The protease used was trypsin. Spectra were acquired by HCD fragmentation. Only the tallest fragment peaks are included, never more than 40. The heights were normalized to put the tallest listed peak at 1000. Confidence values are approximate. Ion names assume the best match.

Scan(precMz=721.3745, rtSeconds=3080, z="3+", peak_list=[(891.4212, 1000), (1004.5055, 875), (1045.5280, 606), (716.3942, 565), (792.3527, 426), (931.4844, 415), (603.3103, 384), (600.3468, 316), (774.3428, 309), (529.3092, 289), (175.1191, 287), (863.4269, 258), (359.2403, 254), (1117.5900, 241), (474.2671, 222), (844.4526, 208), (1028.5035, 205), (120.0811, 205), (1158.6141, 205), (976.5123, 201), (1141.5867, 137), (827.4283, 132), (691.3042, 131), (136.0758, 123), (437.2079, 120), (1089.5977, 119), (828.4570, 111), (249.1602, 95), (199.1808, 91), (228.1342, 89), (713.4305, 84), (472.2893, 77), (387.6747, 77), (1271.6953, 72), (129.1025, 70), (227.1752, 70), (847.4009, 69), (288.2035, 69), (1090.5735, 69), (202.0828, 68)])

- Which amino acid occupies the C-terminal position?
  Arginine, symbol R.

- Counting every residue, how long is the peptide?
  18 amino acid residues.

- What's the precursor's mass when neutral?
  In daltons, 2161.102, from (m/z − 1.00728) × 3.

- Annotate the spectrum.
  b7 = 891.4212, b8 = 1004.5055, y9 = 1045.5280, y6 = 716.3942, b6 = 792.3527, y8 = 931.4844, y5 = 603.3103, b6-H2O = 774.3428, y1 = 175.1191, a7 = 863.4269, y3 = 359.2403, b9 = 1117.5900, y4 = 474.2671, y7 = 844.4526, y9-NH3 = 1028.5035, immonium F = 120.0811, y10 = 1158.6141, a8 = 976.5123, y10-NH3 = 1141.5867, y7-NH3 = 827.4283, b5 = 691.3042, b7-H2O++ = 437.2079, a9 = 1089.5977, int LL-CO = 199.1808, int LN = 228.1342, b6-H2O++ = 387.6747, y11 = 1271.6953, int LL = 227.1752, y2 = 288.2035, int NS = 202.0828

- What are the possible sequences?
  RFEEETVLLNSQLEDAIR - 0.99
Probable co-eluting peptide: EHINLGC(+57.02)DMDFDIAGPSIR, 3+, precursor 720.67. Ions: y4 = 472.2893, y5 = 529.3092, y6 = 600.3468, y7 = 713.4305, y8 = 828.4570